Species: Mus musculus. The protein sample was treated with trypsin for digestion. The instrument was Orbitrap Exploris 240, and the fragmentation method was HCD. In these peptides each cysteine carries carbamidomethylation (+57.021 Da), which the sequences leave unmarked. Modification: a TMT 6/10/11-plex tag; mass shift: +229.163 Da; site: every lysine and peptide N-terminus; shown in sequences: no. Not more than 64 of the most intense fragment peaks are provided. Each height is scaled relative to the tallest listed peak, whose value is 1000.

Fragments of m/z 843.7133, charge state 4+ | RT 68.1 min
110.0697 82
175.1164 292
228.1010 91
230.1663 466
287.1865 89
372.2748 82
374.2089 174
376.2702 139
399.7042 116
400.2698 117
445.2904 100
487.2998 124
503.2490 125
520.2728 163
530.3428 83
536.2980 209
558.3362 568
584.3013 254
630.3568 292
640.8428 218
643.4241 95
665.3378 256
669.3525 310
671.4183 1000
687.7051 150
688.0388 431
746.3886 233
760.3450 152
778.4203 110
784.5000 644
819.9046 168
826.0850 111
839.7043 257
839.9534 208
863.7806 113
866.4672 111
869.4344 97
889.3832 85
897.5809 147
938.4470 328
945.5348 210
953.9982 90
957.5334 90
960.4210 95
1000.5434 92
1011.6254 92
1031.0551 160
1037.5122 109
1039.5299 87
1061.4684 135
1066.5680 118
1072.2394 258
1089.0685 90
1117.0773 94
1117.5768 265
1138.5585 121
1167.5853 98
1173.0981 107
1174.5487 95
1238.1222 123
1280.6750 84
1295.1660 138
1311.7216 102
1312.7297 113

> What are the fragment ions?
b5	671.4183
b6	784.5000
b4	558.3362
cleaved tag	230.1663
y1	175.1164
y12 3+	630.3568
y3	374.2089
y14 2+	1031.0551
y6	760.3450
y14 3+	687.7051
b7	897.5809
y9	1061.4684
y4	503.2490
b3	487.2998
y18 2+	1238.1222
b24 3+	1066.5680
b2	400.2698
b11 M+1	1312.7297
b11	1311.7216
a5	643.4241
y10	1174.5487
y8	960.4210
y16 2+	1117.0773
b8	1011.6254
b1	287.1865
y7	889.3832
a4	530.3428
a2	372.2748

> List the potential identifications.
GISALLLNQGN[Deamidated]GDKKITAEQEEAQR
Assignment confidence: very high, 98%

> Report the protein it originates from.
Sodium/calcium exchanger 2 (Slc8a2, Q8K596), residues 620 to 644 (other genes whose proteins hold it: 1).

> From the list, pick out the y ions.
y1, y3, y4, y6, y7, y8, y9, y10, y12, y14, y16 and y18.